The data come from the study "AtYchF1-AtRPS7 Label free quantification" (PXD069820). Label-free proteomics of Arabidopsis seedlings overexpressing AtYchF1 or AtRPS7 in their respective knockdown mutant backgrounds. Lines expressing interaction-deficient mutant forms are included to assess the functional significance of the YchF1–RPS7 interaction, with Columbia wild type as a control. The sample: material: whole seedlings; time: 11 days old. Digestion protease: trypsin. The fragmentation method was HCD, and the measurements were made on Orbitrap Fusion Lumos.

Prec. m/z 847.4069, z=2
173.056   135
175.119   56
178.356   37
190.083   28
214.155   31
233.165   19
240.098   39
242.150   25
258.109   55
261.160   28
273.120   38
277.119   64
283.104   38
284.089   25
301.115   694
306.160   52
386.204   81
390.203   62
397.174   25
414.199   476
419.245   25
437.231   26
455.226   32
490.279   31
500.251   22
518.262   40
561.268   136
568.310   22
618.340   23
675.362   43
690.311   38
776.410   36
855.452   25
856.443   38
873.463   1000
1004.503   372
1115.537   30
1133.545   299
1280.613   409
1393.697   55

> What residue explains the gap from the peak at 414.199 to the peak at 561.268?
The step is 147.069; phenylalanine (F) has residue mass 147.068 and matches it.

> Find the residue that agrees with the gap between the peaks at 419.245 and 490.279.
The gap comes to 71.034. The residue that fits is alanine (A), residue mass 71.037.

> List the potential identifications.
{"[+43.0058]-EQIFEMPTGGAAIMR": "90%"}

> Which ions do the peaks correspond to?
173.056 = b1, 175.119 = y1, 214.155 = int QI-CO, 233.165 = int IF-CO, 242.150 = int QI, 261.160 = int IF, 273.120 = a2, 277.119 = int FE, 283.104 = b2-H2O, 284.089 = b2-NH3, 301.115 = b2, 306.160 = y2, 386.204 = a3, 390.203 = int IFE, 397.174 = b3-NH3, 414.199 = b3, 419.245 = y3, 437.231 = y9++, 455.226 = int PTGGAA, 490.279 = y4, 518.262 = int QIFE, 561.268 = b4, 618.340 = y6, 675.362 = y7, 690.311 = b5, 776.410 = y8, 855.452 = y9-H2O, 856.443 = y9-NH3, 873.463 = y9, 1004.503 = y10, 1115.537 = y11-H2O, 1133.545 = y11, 1280.613 = y12, 1393.697 = y13